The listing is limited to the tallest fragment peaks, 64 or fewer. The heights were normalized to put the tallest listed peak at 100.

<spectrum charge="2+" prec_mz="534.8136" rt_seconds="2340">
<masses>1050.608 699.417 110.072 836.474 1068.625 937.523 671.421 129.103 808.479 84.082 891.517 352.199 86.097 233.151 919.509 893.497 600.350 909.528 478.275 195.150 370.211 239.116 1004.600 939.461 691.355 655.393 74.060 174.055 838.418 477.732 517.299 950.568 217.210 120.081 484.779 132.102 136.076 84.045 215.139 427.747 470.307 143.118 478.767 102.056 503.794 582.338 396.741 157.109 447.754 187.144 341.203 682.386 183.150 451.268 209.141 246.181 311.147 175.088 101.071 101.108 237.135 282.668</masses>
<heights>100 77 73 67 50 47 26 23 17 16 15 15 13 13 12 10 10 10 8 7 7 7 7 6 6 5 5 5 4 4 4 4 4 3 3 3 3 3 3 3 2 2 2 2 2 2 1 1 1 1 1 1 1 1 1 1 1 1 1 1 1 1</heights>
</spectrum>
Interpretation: RLQTTVHTL
Reliability: confident
Monoisotopic mass: 1067.6087 Da | Precursor mass error: +3.7 ppm | Matched intensity: 64% | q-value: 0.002 | Protein's organism: Homo sapiens | Neutral mass: 1067.613 Da | Order taken from the database: R1-T5
Fragment assignments:
* 74.060 = Imm-T
* 84.045 = Imm-Q-NH3
* 86.097 = Imm-L/I
* 101.071 = Imm-Q
* 110.072 = Imm-H
* 132.102 = y1
* 209.141 = internal VH-CO
* 215.139 = y2-H2O
* 233.151 = y2
* 237.135 = internal VH
* 239.116 = internal HT
* 341.203 = b6-H2O²⁺
* 352.199 = y3-H2O
* 370.211 = y3
* 447.754 = y8-H2O²⁺
* 451.268 = y4-H2O
* 582.338 = b5-H2O
* 600.350 = b5
* 671.421 = a6
* 682.386 = b6-NH3
* 699.417 = b6
* 808.479 = a7
* 836.474 = b7
* 909.528 = a8
* 919.509 = b8-H2O
* 937.523 = b8
* 1068.625 = precursor

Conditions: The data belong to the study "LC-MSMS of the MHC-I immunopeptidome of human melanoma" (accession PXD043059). This sample is of Homo sapiens origin. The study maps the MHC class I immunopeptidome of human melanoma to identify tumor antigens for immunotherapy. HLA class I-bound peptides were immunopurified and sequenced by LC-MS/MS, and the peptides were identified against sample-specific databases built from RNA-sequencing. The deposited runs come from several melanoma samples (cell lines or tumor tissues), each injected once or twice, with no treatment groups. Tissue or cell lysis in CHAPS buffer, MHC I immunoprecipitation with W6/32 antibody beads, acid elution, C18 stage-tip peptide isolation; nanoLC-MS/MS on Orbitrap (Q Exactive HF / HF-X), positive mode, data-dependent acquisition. Measurement was carried out with no protease digestion.